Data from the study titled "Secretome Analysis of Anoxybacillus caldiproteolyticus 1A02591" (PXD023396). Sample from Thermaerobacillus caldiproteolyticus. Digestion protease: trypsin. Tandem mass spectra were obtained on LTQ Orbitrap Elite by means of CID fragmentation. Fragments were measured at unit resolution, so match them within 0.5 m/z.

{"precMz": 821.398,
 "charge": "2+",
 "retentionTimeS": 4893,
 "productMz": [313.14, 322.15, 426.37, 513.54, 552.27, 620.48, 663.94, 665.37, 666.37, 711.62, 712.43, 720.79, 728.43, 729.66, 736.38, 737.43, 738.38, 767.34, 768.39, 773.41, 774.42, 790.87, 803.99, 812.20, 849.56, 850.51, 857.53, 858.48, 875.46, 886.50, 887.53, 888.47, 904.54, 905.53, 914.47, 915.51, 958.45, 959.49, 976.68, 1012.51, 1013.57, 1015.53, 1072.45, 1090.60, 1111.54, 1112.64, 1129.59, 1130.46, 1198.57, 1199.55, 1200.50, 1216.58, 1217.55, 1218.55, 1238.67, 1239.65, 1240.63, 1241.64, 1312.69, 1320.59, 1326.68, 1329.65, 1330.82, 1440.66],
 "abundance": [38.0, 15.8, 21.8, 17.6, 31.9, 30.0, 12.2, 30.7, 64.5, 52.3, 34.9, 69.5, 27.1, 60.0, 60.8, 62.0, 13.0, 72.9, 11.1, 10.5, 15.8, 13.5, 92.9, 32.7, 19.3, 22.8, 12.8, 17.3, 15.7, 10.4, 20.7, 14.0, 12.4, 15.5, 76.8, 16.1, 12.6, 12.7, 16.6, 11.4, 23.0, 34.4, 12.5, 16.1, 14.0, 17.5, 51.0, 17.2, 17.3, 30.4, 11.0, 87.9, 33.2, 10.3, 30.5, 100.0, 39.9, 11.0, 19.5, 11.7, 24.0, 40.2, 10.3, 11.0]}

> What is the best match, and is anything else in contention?
1) AIQISNTFTNDDFR [confident, 99%]

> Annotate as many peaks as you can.
y2	322.15
y4	552.27
y5	666.37
y6	767.34
y7	914.47
y8	1015.53
y9	1129.59
y10	1216.58
y11	1329.65
y11²⁺	665.37
y12²⁺	729.66
b3	313.14
b4	426.37
b7	728.43
b8	875.46
b9	976.68
b10	1090.60
b12	1320.59
y9-H2O	1111.54
y10-H2O	1198.57
y12-NH3	1440.66
b8-H2O	857.53
b8-NH3	858.48
b9-H2O	958.45
b9-NH3	959.49
p-H2O²⁺	812.20
y6 isotope	768.39
y7 isotope	915.51
y9 isotope	1130.46
y10 isotope	1217.55
y11 isotope	1330.82

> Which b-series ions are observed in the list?
b3, b4, b7, b8, b9, b10 and b12.

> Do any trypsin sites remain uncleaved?
Missed sites: 0.

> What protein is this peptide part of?
2,3-bisphosphoglycerate-independent phosphoglycerate mutase (gpmI, A0A7W0C0R1), residues 265 to 278.